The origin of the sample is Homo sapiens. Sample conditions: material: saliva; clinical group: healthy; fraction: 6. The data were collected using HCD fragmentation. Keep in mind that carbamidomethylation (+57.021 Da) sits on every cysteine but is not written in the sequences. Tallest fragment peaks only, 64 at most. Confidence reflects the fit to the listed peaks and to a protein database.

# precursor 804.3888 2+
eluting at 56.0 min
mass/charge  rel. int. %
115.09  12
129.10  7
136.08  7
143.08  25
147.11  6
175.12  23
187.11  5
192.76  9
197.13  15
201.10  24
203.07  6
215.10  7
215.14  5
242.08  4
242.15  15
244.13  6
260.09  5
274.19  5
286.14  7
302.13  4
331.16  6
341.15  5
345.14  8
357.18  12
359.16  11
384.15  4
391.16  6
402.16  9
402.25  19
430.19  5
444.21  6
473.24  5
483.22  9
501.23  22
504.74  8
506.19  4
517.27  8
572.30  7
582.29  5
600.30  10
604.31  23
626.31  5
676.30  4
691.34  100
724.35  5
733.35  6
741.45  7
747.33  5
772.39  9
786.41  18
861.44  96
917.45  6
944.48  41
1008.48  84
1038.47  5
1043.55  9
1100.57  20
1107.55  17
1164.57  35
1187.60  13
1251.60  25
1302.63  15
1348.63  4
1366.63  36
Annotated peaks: a2 115.09, b2 143.08, y1 175.12, int. VD-CO 187.11, int. DS 203.07, int. VD 215.10, int. DSG-H2O 242.08, b3 242.15, int. SGV 244.13, int. DSG 260.09, y2 274.19, int. AVD 286.14, int. VDS 302.13, b4 357.18, int. VDSG 359.16, int. SGVM[+15.9949] 391.16, y3 402.25, int. SDQV 430.19, b5 444.21, a6 473.24, b6-H2O 483.22, b6 501.23, y9++ 504.74, y4 517.27, a7 572.30, b7-H2O 582.29, b7 600.30, y5 604.31, y12++ 626.31, y6 691.34, y14-H2O++ 724.35, y14++ 733.35, b8 747.33, prec-CH4SO++ 772.39, y7-H2O 786.41, y8 861.44, y9-CH4SO 944.48, y9 1008.48, y10-CH4SO 1043.55, y11-CH4SO 1100.57, y10 1107.55, y11 1164.57, y12-CH4SO 1187.60, y12 1251.60, y13-CH4SO 1302.63, y13-H2O 1348.63, y13 1366.63
Suggested sequence: AAVDSGVM[+15.9949]GISSDQVR
ID confidence: very strong, 99%
Intensity explained: 86% | Bonds covered: 13 of 15 | Order not fixed by the main ion series: G9-I10